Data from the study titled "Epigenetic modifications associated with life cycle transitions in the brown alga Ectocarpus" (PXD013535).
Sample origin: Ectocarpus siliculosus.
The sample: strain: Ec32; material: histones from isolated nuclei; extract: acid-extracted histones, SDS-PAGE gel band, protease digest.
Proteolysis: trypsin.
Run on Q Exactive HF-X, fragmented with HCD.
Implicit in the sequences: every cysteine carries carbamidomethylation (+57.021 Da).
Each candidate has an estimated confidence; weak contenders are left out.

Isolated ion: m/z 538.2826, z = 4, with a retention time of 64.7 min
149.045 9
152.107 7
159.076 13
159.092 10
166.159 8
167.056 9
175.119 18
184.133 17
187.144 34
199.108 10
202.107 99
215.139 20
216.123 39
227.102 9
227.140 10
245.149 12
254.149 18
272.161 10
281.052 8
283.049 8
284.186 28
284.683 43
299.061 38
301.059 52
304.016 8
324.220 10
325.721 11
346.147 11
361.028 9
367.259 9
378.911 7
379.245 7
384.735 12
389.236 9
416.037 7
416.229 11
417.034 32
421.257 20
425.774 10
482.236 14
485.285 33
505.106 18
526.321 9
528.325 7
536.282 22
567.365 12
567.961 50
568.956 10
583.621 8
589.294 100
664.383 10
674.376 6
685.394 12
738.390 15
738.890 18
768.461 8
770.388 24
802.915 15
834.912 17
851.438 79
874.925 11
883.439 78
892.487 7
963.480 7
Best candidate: ITGLPEGM(+15.99)RWSELKDFVR (0.99)
Mods: oxidation on M8
Elemental formula: C96H152N26O28S
Theoretical neutral mass: 2149.0990 Da
Backbone bonds with an ion: 10 of 17
Protein match: Similar to arginine/serine-rich splicing factor 7 (Esi_0638_0002, D7G5E4)
Location: 129-146
Species: Ectocarpus siliculosus
Precursor neutral mass: 2149.101 Da
Order not fixed by the main ion series: I1-T2, G7-E12, F16-V17
Assigned peaks:
175.119 → y1
421.257 → y3
536.282 → y4
664.383 → y5
389.236 → y6(2+)
770.388 → y12(2+)
834.912 → y13(2+)
883.439 → y14(2+)
589.294 → y14(3+)
215.139 → b2
272.161 → b3
738.390 → y12-CH4SO(2+)
802.915 → y13-CH4SO(2+)
851.438 → y14-CH4SO(2+)
874.925 → y14-NH3(2+)
254.149 → b3-H2O
187.144 → a2
159.092 → immonium W
738.890 → y12-CH4SO(2+) iso1